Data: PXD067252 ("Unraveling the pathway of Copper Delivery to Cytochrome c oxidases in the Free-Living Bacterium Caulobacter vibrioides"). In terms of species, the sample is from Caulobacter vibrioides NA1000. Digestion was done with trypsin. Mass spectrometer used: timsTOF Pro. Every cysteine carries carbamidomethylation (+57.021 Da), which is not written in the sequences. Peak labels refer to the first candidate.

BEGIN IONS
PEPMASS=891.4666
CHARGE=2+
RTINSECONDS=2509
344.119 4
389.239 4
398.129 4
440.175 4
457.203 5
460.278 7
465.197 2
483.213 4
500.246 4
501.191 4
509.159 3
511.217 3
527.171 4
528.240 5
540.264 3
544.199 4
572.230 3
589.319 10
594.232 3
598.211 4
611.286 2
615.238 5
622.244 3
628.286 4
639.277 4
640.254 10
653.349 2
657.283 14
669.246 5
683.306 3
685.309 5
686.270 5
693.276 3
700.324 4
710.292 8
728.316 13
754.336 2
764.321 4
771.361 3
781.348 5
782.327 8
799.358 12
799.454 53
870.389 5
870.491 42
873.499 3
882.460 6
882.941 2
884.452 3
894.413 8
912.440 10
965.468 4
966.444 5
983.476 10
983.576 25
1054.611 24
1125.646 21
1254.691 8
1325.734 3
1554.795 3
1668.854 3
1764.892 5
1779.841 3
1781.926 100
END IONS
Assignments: y3 +ELK at 389.239 | y4 +A at 460.278 | y5 +E at 589.319 | y7 +PI at 799.454 | y8 +A at 870.491 | y9 +L at 983.576 | y10 +A at 1054.611 | y11 +A at 1125.646 | y12 +E at 1254.691 | y13 +A at 1325.734 | y16 +GGD at 1554.795 | y17 +N at 1668.854 | b5 at 457.203 | b6 +A at 528.240 | b7 +E at 657.283 | b8 +A at 728.316 | b9 +A at 799.358 | b10 +L at 912.440 | b11 +A at 983.476 | b5-NH3 at 440.175 | b6-NH3 at 511.217 | b7-H2O at 639.277 | b7-NH3 at 640.254 | b9-H2O at 781.348 | b9-NH3 at 782.327 | b11-H2O at 965.468 | b11-NH3 at 966.444 | a6 at 500.246 | a8 at 700.324 | a9 at 771.361 | parent-H2O++ at 882.460 | parent at 1781.926 | int NGGD at 344.119 | int PIEAE at 540.264 | int PIEAEL at 653.349
Possible sequences:
  LNGGDAEAALAPIEAELK [99%]
Modifications: none
Matched intensity: 80%
Bond coverage: 12 of 17
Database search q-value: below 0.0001
Source protein: Exported protein (CCNA_01521, A0A0H3C6U0)
Organism: Caulobacter vibrioides
Measured neutral mass: 1780.919 Da
Stretches of unproven order: G3-D5, P12-I13, E16-K18